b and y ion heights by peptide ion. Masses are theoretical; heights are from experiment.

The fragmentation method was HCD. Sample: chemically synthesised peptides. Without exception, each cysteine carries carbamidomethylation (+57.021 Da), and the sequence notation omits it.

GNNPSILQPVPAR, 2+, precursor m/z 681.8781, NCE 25
172.072 <0.06> (b2)
175.119 <0.01> (y1)
286.115 <0.07> (b3)
343.209 <0.25> (y3)
383.167 <0.02> (b4)
442.277 <0.01> (y4)
470.199 <0.01> (b5)
539.330 <1.00> (y5)
583.283 <0.08> (b6)
596.346 <0.13> (y11²⁺)
653.367 <0.02> (y12²⁺)
667.389 <0.28> (y6)
696.367 <0.06> (b7)
780.473 <0.38> (y7)
824.426 <0.10> (b8)
893.557 <0.09> (y8)
980.589 <0.09> (y9)
1020.547 <0.06> (b10)
1077.641 <0.31> (y10)
1191.684 <0.01> (y11)

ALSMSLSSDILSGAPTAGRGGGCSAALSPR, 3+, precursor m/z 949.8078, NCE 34
175.119 <0.07> (y1)
185.128 <0.25> (b2)
272.160 <0.39> (b3)
359.204 <0.08> (y3)
472.288 <0.02> (y4)
490.233 <0.10> (b5)
543.325 <0.04> (y5)
594.799 <0.02> (y12²⁺)
603.317 <0.04> (b6)
614.362 <0.02> (y6)
623.309 <0.05> (y13²⁺)
658.828 <0.05> (y14²⁺)
701.394 <0.02> (y7)
757.878 <0.39> (y16²⁺)
793.397 <0.13> (y17²⁺)
821.908 <0.40> (y18²⁺)
861.425 <0.02> (y8)
865.424 <0.68> (y19²⁺)
892.408 <0.04> (b9)
918.446 <0.02> (y9)
921.966 <0.73> (y20²⁺)
975.468 <0.02> (y10)
978.508 <0.63> (y21²⁺)
1032.489 <0.13> (y11)
1036.021 <0.32> (y22²⁺)
1079.537 <0.49> (y23²⁺)
1123.053 <1.00> (y24²⁺)
1179.595 <0.35> (y25²⁺)
1205.608 <0.01> (b12)
1223.111 <0.39> (y26²⁺)
1288.626 <0.08> (b28²⁺)
1332.147 <0.14> (y28²⁺)
1333.667 <0.06> (b14)

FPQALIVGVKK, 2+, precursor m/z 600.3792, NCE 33
147.113 <0.11> (y1)
245.128 <0.13> (b2)
275.208 <0.13> (y2)
373.187 <0.06> (b3)
374.276 <0.02> (y3)
431.298 <0.13> (y4)
444.224 <0.08> (b4)
478.319 <0.06> (y9²⁺)
526.845 <1.00> (y10²⁺)
530.366 <0.13> (y5)
557.308 <0.06> (b5)
643.450 <0.16> (y6)
756.534 <0.15> (y7)
769.461 <0.02> (b7)
826.482 <0.03> (b8)
827.571 <0.30> (y8)
925.551 <0.03> (b9)
955.630 <0.25> (y9)
1052.683 <0.04> (y10)

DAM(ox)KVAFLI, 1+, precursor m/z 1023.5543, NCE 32
187.071 <0.10> (b2)
245.186 <0.03> (y2)
334.107 <0.76> (b3)
462.202 <0.42> (b4)
561.270 <1.00> (b5)
632.307 <0.73> (b6)
690.455 <0.12> (y6)
779.376 <0.40> (b7)
892.460 <0.29> (b8)
908.527 <0.05> (y8)

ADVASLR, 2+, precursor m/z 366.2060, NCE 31
175.119 <0.46> (y1)
187.071 <0.20> (b2)
286.140 <0.06> (b3)
288.203 <0.06> (y2)
375.235 <0.38> (y3)
446.272 <1.00> (y4)
545.341 <0.48> (y5)
660.367 <0.18> (y6)

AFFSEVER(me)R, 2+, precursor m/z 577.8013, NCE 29
175.119 <0.69> (y1)
219.113 <0.86> (b2)
287.177 <0.28> (y4²⁺)
345.236 <1.00> (y2)
351.698 <0.06> (y5²⁺)
366.181 <0.26> (b3)
395.214 <0.17> (y6²⁺)
453.213 <0.15> (b4)
468.749 <0.63> (y7²⁺)
474.278 <0.07> (y3)
542.283 <0.36> (y8²⁺)
573.347 <0.19> (y4)
582.256 <0.14> (b5)
681.324 <0.12> (b6)
702.389 <0.09> (y5)
789.421 <0.23> (y6)
810.367 <0.20> (b7)
936.490 <0.18> (y7)
980.484 <0.35> (b8)

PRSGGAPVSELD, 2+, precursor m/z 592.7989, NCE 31
134.045 <0.05> (y1)
247.129 <0.35> (y2)
254.161 <0.02> (b2)
312.167 <0.37> (b7²⁺)
361.701 <0.12> (b8²⁺)
376.171 <0.01> (y3)
405.217 <0.16> (b9²⁺)
455.236 <0.01> (b5)
463.203 <0.02> (y4)
469.738 <0.25> (b10²⁺)
526.273 <0.42> (b6)
623.326 <0.03> (b7)
659.325 <0.05> (y6)
722.394 <0.48> (b8)
809.426 <0.15> (b9)
938.469 <1.00> (b10)

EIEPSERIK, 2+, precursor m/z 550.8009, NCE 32
147.113 <0.17> (y1)
243.134 <0.17> (b2)
260.197 <0.05> (y2)
365.216 <0.34> (y6²⁺)
372.177 <0.05> (b3)
416.298 <0.04> (y3)
429.738 <0.04> (y7²⁺)
477.748 <0.02> (b8²⁺)
486.280 <0.03> (y8²⁺)
545.341 <0.03> (y4)
632.373 <0.10> (y5)
729.425 <1.00> (y6)
841.405 <0.06> (b7)
858.468 <0.23> (y7)
954.489 <0.06> (b8)

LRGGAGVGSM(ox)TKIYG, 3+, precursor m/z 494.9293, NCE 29
239.103 <0.57> (y2)
256.651 <0.03> (b6²⁺)
270.192 <0.03> (b2)
306.185 <0.05> (b7²⁺)
327.214 <0.01> (b3)
334.696 <0.02> (b8²⁺)
352.187 <0.03> (y3)
364.686 <0.06> (y6²⁺)
378.212 <0.02> (b9²⁺)
408.202 <0.06> (y7²⁺)
436.713 <0.04> (y8²⁺)
451.729 <0.02> (b10²⁺)
455.272 <0.08> (b5)
480.282 <0.08> (y4)
486.247 <0.01> (y9²⁺)
502.253 <0.03> (b11²⁺)
512.294 <1.00> (b6)
566.301 <0.29> (b12²⁺)
581.329 <0.19> (y5)
611.362 <0.54> (b7)
622.843 <0.90> (b13²⁺)
668.384 <0.31> (b8)
704.374 <0.05> (b14²⁺)
728.365 <0.12> (y6)
755.416 <0.08> (b9)
815.397 <0.05> (y7)
872.418 <0.12> (y8)
902.451 <0.07> (b10)
1003.499 <0.09> (b11)
1131.594 <0.03> (b12)

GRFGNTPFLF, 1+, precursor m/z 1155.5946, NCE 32
214.130 <0.39> (b2)
279.170 <0.22> (y2)
361.198 <0.11> (b3)
418.220 <0.06> (b4)
523.292 <1.00> (y4)
532.263 <0.32> (b5)
624.339 <0.17> (y5)
633.310 <0.54> (b6)
877.432 <0.22> (b8)
990.516 <0.59> (b9)

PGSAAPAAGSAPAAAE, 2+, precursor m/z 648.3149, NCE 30
148.060 <0.95> (y1)
155.081 <0.05> (b2)
219.098 <0.87> (y2)
242.114 <0.08> (b3)
290.135 <0.08> (y3)
313.151 <0.15> (b4)
384.188 <0.49> (b5)
458.225 <0.68> (y5)
481.241 <0.10> (b6)
529.262 <0.07> (y6)
552.278 <0.18> (b7)
623.315 <0.38> (b8)
680.336 <0.08> (b9)
767.368 <0.15> (b10)
838.405 <1.00> (b11)
912.442 <0.10> (y11)
1006.495 <0.32> (b13)
1077.532 <0.21> (b14)

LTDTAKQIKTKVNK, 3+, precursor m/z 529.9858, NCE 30
147.113 <0.02> (y1)
215.139 <0.21> (b2)
261.156 <0.05> (y2)
330.166 <0.04> (b3)
359.235 <0.02> (y6²⁺)
360.224 <0.02> (y3)
379.706 <0.02> (b7²⁺)
431.214 <0.02> (b4)
479.806 <0.02> (y8²⁺)
543.853 <0.05> (y9²⁺)
579.372 <0.07> (y10²⁺)
589.367 <0.07> (y5)
614.867 <0.05> (b11²⁺)
629.896 <0.25> (y11²⁺)
687.409 <1.00> (y12²⁺)
717.462 <0.04> (y6)
721.422 <0.04> (b13²⁺)
737.933 <0.74> (y13²⁺)
758.404 <0.05> (b7)
830.546 <0.04> (y7)
871.488 <0.04> (b8)
958.604 <0.02> (y8)